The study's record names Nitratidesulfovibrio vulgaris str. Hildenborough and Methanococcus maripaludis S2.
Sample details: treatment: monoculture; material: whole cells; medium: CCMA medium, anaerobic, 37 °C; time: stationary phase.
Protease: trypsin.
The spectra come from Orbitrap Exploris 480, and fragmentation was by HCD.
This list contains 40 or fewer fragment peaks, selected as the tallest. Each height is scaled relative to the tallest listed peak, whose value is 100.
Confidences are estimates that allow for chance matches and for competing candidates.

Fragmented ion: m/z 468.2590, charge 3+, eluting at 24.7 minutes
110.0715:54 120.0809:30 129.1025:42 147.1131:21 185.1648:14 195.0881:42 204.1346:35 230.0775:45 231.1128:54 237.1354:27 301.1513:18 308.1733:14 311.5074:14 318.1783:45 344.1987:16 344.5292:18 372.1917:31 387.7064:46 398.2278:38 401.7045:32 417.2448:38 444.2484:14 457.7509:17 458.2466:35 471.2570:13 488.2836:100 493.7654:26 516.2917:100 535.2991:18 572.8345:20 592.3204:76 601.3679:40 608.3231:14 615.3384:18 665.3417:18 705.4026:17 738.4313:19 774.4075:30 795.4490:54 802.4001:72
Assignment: [Gln->pyro-Glu]-QFIVHGHIAVNGK [confident, 99%]
PTMs: cyclisation to pyroglutamate on the N-terminus
Formula: C65H99N19O16
Intensity explained: 80%
Protein: Small ribosomal subunit protein uS4 (rps4, Q6LXN0)
Position in protein: 124-136
Observed mass: 1401.755 Da
Peak assignments:
110.07	imm. H
120.08	imm. F
129.10	y1-H2O
147.11	y1
195.09	int(HG)
204.13	y2
231.11	a2
237.14	int(VH)
301.15	y3-NH3
308.17	int(GHI)
318.18	y3
344.20	a3
344.53	y10+++
372.19	b3
398.23	y8++
401.70	b7++
417.24	y4
458.25	b8++
471.26	b4
488.28	y5
493.77	b9++
516.29	y10++
572.83	y11++
601.37	y6
608.32	b5
665.34	b6
738.43	y7
774.41	a7
795.45	y8
802.40	b7